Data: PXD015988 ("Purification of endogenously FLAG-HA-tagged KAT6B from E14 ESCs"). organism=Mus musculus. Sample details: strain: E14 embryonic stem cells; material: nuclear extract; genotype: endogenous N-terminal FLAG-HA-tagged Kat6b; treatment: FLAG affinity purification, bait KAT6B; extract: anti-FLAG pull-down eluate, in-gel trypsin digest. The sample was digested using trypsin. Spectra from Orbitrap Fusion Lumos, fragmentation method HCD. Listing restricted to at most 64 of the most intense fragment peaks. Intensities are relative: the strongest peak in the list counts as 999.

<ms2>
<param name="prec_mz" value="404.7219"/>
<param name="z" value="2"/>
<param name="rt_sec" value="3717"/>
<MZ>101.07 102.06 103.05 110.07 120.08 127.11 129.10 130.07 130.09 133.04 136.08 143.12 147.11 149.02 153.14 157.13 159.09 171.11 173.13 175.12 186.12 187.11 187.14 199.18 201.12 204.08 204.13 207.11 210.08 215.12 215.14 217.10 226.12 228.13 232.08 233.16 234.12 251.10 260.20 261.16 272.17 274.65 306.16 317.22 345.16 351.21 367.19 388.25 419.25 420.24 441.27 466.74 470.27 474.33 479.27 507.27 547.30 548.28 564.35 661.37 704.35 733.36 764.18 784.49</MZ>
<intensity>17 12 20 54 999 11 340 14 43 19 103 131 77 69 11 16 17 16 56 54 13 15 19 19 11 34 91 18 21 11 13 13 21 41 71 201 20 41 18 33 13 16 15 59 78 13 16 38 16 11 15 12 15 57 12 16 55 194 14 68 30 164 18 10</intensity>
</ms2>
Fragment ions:
ion	m/z
y1	147.11
y2	204.13
y3	317.22
y4	388.25
y5	548.28
y5(2+)	274.65
y6	661.37
b2	261.16
y1-18	129.10
y1-17	130.09
y2-18	186.12
y2-17	187.11
a2	233.16
int LG-28	143.12
int LG	171.11
int C[+57.0215]A-28	204.08
int C[+57.0215]A	232.08
int LC[+57.0215]A	345.16
immonium F	120.08
immonium C(cam)	133.04
Proposed peptide: FLC[+57.0215]ALGK
Est. probability: 0.99
Mods: carbamidomethylation on C3
Calculated mass: 807.4313 Da
Backbone bonds with an ion: 6 of 6
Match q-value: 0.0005
Order not shown by the fragments: none